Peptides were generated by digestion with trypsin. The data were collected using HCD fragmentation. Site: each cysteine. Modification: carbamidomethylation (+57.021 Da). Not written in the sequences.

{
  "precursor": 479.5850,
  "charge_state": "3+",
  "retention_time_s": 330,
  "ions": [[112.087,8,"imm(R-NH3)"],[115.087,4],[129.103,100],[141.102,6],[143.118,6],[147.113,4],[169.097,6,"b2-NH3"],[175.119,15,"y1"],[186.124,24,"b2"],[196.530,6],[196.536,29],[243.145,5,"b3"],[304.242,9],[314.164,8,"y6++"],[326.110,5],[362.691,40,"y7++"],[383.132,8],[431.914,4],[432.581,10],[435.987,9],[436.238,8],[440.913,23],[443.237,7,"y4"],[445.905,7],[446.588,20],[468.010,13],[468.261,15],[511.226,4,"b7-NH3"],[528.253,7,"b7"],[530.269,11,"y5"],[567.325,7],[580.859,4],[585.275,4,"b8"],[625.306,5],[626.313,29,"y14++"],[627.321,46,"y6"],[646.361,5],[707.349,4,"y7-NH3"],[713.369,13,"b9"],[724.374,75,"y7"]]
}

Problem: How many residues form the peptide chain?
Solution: Number of residues: 16.

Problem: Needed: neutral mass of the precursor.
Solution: Subtract 1.00728 from the m/z and multiply the result by 3: 1435.733 Da.

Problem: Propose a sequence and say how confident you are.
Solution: GKGGNGGGKPPSGPNR
Assignment confidence: very high

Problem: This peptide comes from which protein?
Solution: Cohesin subunit SA-2 (STAG2, Q8N3U4), residues 54 to 69.

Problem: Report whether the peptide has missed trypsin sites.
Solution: 1: after K2.

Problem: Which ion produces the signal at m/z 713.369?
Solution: That peak, m/z 713.369, is b9: the first 9 residues (GKGGNGGGK), charge 1+.

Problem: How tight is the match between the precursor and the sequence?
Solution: Computed m/z 479.5833, giving +3.6 ppm error.